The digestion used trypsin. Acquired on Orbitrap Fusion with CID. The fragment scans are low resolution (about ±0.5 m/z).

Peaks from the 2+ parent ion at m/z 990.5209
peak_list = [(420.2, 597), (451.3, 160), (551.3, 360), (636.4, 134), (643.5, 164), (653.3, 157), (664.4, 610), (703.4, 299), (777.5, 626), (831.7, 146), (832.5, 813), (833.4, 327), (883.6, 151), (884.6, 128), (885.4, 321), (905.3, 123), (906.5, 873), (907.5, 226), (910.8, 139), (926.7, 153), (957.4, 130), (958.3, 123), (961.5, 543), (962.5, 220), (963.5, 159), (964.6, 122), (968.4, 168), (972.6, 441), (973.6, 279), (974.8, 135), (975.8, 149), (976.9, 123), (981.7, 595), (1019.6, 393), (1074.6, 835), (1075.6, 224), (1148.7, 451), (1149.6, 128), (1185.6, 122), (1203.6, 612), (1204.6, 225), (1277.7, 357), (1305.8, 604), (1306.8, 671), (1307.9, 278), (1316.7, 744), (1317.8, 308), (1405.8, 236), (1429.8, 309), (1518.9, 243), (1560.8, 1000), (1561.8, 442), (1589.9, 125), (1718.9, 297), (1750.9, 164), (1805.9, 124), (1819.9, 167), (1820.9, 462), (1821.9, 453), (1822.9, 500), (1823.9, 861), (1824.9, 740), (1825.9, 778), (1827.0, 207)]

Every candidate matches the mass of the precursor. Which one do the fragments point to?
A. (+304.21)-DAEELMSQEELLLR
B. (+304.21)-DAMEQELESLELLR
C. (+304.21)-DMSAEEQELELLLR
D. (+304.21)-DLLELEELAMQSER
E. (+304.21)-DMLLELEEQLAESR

Result: E, (+304.21)-DMLLELEEQLAESR.

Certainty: 99%
Fragment ions: y6 (703.4), y7 (832.5), y8 (961.5), y9 (1074.6), y10 (1203.6), y11 (1316.7), y12 (1429.8), y13 (1560.8), b1 (420.2), b2 (551.3), b3 (664.4), b4 (777.5), b5 (906.5), b6 (1019.6), b7 (1148.7), b8 (1277.7), b9 (1405.8), b10 (1518.9), b11 (1589.9), b12 (1718.9), b13 (1805.9), y10-H2O (1185.6), a3 (636.4), prec-H2O²⁺ (981.7), y7+i (833.4), b5+i (907.5), y8+i (962.5), y9+i (1075.6), b7+i (1149.6), y10+i (1204.6), y11+i (1317.8), y13+i (1561.8)